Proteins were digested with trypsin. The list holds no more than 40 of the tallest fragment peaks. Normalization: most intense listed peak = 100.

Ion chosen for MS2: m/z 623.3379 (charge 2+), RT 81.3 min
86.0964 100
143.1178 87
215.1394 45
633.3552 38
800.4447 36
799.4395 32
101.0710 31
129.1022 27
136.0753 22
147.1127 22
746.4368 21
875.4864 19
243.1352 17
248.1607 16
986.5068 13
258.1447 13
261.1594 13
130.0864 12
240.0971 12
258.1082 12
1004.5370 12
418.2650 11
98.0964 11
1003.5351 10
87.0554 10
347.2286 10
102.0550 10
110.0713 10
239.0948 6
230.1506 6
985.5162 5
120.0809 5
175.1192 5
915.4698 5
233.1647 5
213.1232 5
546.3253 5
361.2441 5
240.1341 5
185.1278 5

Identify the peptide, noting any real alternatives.
- LEQEISQASLK 99%

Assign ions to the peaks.
y1+ = 147.11, y3+ = 347.23, y4+ = 418.27, y5+ = 546.33, y6+ = 633.36, y7+ = 746.44, y8+ = 875.49, y9+ = 1003.54, b2+ = 243.14, y1-H2O+ = 129.10, y1-NH3+ = 130.09, y9-NH3+ = 986.51, a2+ = 215.14, int EQ-H2O = 240.10, int EQ = 258.11, imm(L/I) = 86.10, imm(Q) = 101.07, imm(E) = 102.06, y9+ iso1 = 1004.54

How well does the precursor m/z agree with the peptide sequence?
Computed m/z 623.3379, giving 0.0 ppm error.

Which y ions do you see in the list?
y1, y3, y4, y5, y6, y7, y8 and y9.

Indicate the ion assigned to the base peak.
You are looking at imm(L/I) at m/z 86.0964, which corresponds to the immonium ion of leucine or isoleucine.